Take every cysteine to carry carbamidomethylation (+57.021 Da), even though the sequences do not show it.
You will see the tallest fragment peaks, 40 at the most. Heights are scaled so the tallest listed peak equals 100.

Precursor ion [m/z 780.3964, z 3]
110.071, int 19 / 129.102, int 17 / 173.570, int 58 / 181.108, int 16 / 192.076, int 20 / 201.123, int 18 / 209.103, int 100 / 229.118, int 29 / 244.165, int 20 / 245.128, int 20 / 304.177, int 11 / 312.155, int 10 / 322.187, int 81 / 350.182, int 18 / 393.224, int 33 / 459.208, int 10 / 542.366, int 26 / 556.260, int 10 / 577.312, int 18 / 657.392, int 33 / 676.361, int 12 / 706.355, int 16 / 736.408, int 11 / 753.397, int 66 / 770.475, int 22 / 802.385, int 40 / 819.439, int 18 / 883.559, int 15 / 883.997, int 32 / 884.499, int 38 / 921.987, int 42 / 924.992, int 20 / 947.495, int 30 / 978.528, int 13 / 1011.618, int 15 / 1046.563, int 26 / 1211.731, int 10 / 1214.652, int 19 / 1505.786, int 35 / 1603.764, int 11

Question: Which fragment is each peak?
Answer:
y5 577.31
y6 +E 706.36
y7 +I 819.44
y8 +Q 947.50
y9 +V 1046.56
y14 1603.76
y14²⁺ 802.39
b2 +AH 209.10
b3 +L 322.19
b4 +A 393.22
b7 +PFV 736.41
y11-H3PO4 1214.65
y12-H3PO4²⁺ 676.36
y14-H3PO4 1505.79
y14-H3PO4²⁺ 753.40
y17-H3PO4²⁺ 924.99
b3-H2O 304.18
a2 181.11
internal-PF 245.13
H immonium 110.07

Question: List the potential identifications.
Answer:
- AHLAPFVPGHS(+79.97)VVQIEGMLTR (confident)

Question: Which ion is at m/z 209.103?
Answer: m/z: 209.103 | Ion: b2 | Description: the first 2 residues (AH), charge 1+

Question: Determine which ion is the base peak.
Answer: m/z 209.103 = b2; the first 2 residues (AH), charge 1+.

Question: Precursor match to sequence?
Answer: theoretical_mz=780.3959; error=+0.7 ppm.

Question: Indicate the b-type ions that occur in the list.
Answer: b2, b3, b4 and b7.